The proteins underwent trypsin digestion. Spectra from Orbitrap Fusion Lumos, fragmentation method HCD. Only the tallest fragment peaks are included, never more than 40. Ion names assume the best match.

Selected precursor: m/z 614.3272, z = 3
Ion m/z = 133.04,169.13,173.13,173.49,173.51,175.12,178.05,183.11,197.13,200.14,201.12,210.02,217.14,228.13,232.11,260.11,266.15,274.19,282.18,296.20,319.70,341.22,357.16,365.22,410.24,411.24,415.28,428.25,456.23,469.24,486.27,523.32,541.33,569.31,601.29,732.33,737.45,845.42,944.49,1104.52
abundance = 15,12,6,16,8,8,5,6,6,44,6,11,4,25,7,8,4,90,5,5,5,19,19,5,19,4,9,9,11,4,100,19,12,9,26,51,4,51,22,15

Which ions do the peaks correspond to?
486.27 (y_4); 274.19 (y_2); 732.33 (y_6); 845.42 (y_7); 200.14 (a_2); 601.29 (y_5); 228.13 (b_2); 944.49 (y_8); 523.32 (b_5-H2O); 410.24 (b_4-H2O); 341.22 (b_3); 357.16 (int. PVC[+57.0215]); 1104.52 (y_9); 133.04 (imm C(cam)); 169.13 (int. PV-CO); 541.33 (b_5); 456.23 (int. PVC[+57.0215]V); 428.25 (b_4); 569.31 (int. PVC[+57.0215]VL); 260.11 (int. VC[+57.0215]); 175.12 (y_1); 232.11 (int. VC[+57.0215]-CO); 173.13 (int. LS-CO); 183.11 (int. LS-H2O); 197.13 (int. PV); 201.12 (int. LS); 469.24 (y_4-NH3); 737.45 (b_7)

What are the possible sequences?
- NLLSLPVC[+57.0215]VLMDPDVR: 99%

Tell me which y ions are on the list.
y1, y2, y4, y5, y6, y7, y8 and y9.

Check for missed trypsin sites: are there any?
No missed sites.

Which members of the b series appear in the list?
b2, b3, b4, b5 and b7.

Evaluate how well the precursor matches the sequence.
Theoretical m/z 614.3268; mass error +0.6 ppm.